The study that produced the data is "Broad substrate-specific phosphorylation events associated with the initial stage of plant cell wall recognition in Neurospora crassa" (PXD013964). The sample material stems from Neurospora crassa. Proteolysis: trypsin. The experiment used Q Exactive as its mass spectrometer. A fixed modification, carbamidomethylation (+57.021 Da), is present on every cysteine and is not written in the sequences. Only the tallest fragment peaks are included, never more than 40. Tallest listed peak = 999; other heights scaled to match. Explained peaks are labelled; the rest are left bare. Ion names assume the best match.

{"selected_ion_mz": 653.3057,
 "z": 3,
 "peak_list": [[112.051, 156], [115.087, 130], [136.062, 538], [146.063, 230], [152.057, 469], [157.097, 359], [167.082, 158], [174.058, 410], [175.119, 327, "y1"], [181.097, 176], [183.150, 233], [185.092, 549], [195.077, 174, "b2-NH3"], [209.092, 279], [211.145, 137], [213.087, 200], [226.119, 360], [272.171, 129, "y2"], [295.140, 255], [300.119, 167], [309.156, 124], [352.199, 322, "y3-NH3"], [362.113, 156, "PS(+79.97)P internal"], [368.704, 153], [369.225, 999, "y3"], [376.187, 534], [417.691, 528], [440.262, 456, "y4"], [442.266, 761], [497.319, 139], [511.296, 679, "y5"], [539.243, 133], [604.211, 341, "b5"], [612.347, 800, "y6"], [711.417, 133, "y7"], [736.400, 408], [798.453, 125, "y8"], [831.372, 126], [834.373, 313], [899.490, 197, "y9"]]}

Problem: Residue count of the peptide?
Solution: Residues: 18.

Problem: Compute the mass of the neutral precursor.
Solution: (m/z − 1.00728) × 3 = 1956.895 Da.

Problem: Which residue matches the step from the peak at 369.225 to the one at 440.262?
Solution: It works out to 71.037, which fits alanine (A) (residue mass 71.037).

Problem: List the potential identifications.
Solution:
1. NPS(+79.97)PQPQTETSVTAAPPR | 85%
2. NPSPQPQT(+79.97)ETSVTAAPPR | 10%

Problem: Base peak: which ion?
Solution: m/z 369.225 is identified as y3, representing the last 3 residues (PPR), charge 1+.

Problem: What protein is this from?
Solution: Wings apart-like protein C-terminal domain-containing protein (NCU01445, Q1K4R4), residues 226 to 243.

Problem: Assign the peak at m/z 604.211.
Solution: The m/z 604.211 peak is b5, meaning the first 5 residues (NPSPQ), charge 1+.